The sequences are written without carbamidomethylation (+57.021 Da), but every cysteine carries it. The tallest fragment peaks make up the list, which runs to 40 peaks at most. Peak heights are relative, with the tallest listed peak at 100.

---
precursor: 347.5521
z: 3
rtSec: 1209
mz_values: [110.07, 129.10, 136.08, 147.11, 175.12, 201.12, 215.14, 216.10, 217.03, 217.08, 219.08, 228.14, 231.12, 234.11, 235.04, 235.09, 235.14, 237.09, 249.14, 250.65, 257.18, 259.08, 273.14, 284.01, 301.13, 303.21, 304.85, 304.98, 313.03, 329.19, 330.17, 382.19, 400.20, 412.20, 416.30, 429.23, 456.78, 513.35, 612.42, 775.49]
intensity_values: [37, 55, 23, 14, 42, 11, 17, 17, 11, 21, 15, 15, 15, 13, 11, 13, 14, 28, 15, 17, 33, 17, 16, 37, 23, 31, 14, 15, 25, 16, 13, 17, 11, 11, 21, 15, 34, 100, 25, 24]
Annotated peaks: 110.07 H immonium, 136.08 Y immonium, 175.12 y1, 249.14 b2-NH3, 257.18 y4^2+, 273.14 internal HY-CO, 301.13 internal HY, 303.21 y2, 304.85 y7^3+, 400.20 internal HYV, 412.20 b3-NH3, 416.30 y3, 429.23 b3, 456.78 y7^2+, 513.35 y4, 612.42 y5, 775.49 y6
Putative peptide: KHYVPIKR (prob. 99%)
PTMs: none
Chemical formula: C49H81N15O10
Calculated mass: 1039.6291 Da
Explained intensity: 53%
Source protein: Protein O-glucosyltransferase 3 (POGLUT3, Q7Z4H8)
Protein positions: 411-418
Measured neutral mass: 1039.634 Da
Residues the ladder does not order: none

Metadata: organism=Homo sapiens. The technique used to fragment the peptides was HCD.